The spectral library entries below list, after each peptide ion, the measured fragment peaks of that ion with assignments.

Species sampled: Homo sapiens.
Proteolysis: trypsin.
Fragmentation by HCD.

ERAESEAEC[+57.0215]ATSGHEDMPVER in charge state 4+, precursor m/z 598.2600
```text
129.103; 16
173.093; 6
174.059; 12
175.120; 13 "y1"
185.129; 4
199.108; 7
213.994; 5
227.103; 12
229.155; 7
244.167; 7
284.012; 11
303.101; 26
313.026; 19
319.176; 4
357.069; 8
359.069; 6
454.976; 23
464.960; 24
479.927; 16
479.985; 8
486.229; 5 "b4"
492.938; 35
496.241; 4
496.992; 7
500.286; 18 "y4"
504.749; 29
505.248; 89
505.946; 16
506.730; 7 "y8++"
509.995; 6
522.942; 4
535.243; 5 "y9++"
535.746; 5 "y9++ iso1"
555.249; 5 "b5-H2O"
573.267; 7 "b5"
578.759; 20 "y10++"
582.303; 5
629.282; 17 "y11++"
629.779; 22 "y11++ iso1"
630.828; 92
631.330; 100 "y5"
664.799; 16 "y12++"
674.314; 7 "a6"
694.878; 7
702.308; 45 "b6"
735.317; 42
745.803; 4
746.357; 14 "y6"
755.338; 4 "b7-H2O"
773.342; 30 "b7"
782.388; 15
783.390; 17
799.829; 7
808.832; 5
844.854; 5 "y15++"
854.394; 5
864.648; 5
874.395; 5 "a8"
875.395; 22 "y7"
902.387; 19 "b8"
942.504; 5
1009.488; 15
1156.518; 6 "y10"
1951.423; 5
```
Probability correct: 99%